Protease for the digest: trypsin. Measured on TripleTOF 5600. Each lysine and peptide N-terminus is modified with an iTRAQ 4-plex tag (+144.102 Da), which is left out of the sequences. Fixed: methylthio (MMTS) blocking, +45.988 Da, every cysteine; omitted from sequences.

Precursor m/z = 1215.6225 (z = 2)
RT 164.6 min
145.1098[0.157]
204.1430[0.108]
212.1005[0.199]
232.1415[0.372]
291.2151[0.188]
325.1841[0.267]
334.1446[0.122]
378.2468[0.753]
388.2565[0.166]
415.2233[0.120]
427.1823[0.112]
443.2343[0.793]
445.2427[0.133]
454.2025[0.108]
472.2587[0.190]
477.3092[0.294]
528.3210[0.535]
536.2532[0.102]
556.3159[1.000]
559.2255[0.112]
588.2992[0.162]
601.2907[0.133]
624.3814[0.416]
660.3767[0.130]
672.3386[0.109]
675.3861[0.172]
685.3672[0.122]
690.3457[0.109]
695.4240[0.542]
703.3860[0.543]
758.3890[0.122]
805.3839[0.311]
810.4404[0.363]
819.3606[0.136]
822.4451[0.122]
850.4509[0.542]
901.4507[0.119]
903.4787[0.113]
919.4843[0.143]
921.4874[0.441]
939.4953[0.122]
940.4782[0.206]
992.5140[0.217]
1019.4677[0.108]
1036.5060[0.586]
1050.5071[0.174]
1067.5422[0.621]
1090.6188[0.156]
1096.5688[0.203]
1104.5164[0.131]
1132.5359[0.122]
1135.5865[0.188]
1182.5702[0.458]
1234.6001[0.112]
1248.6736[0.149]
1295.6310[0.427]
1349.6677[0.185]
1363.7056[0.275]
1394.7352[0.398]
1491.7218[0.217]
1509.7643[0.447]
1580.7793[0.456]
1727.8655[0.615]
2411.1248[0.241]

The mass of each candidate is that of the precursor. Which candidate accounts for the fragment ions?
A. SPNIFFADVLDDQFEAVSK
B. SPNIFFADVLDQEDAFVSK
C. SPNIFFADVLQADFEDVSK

The peptide is SPNIFFADVLDQEDAFVSK (B). Matched ions (b and y): 19 for A, 23 for B and 17 for C.

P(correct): 0.99
Marked peaks: 145.1098: cleaved tag; 204.1430: a1; 212.1005: int(PN); 232.1415: b1; 291.2151: y1; 325.1841: int(PNI); 378.2468: y2; 443.2343: b3; 477.3092: y3; 528.3210: a4; 556.3159: b4; 624.3814: y4; 685.3672: b5-H2O; 695.4240: y5; 703.3860: b5; 810.4404: y6; 850.4509: b6; 903.4787: b7-H2O; 921.4874: b7; 939.4953: y7; 1036.5060: b8; 1050.5071: y8-NH3; 1067.5422: y8; 1135.5865: b9; 1182.5702: y9; 1248.6736: b10; 1363.7056: b11; 1394.7352: y11; 1491.7218: y12-H2O; 1509.7643: y12; 1580.7793: y13; 1727.8655: y14